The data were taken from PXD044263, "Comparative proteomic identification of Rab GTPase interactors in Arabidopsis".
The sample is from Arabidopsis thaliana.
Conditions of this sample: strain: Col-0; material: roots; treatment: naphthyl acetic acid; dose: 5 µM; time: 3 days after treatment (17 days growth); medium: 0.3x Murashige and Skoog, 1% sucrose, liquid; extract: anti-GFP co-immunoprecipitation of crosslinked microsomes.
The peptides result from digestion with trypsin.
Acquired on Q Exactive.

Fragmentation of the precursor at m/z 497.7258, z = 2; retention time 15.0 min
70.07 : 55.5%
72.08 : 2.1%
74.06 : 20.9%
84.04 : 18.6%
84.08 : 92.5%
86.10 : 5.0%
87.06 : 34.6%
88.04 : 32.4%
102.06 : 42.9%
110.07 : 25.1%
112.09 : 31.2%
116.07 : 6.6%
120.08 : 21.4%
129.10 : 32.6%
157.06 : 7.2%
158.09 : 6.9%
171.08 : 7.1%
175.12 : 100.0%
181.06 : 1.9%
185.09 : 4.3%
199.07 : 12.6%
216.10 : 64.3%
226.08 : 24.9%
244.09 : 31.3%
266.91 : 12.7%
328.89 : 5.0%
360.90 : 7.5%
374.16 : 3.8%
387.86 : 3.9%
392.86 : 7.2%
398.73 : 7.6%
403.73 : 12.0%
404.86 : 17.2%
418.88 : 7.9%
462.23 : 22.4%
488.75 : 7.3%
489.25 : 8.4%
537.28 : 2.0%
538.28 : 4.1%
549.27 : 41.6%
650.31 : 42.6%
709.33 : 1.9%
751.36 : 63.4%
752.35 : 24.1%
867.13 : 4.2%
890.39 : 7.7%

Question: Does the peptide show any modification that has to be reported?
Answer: No, there is none to report.

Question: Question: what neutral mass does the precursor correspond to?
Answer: 993.437 Da. Working: subtract the proton mass 1.00728 from the m/z, then multiply by 2.

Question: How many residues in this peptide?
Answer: Residues: 9.

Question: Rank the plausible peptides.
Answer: NETTSATDR
Probability: 99%

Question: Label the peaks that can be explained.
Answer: 175.12 [y1]; 462.23 [y4]; 549.27 [y5]; 650.31 [y6]; 751.36 [y7]; 244.09 [b2]; 158.09 [y1-NH3]; 374.16 [y3-NH3]; 226.08 [b2-H2O]; 87.06 [a1]; 216.10 [a2]; 74.06 [Imm-T]; 84.04 [Imm-E-H2O]; 88.04 [Imm-D]; 102.06 [Imm-E]; 112.09 [Imm-R-NH3]

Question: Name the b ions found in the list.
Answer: b2.

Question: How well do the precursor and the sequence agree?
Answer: Error in ppm: +0.7 (calculated m/z 497.7254).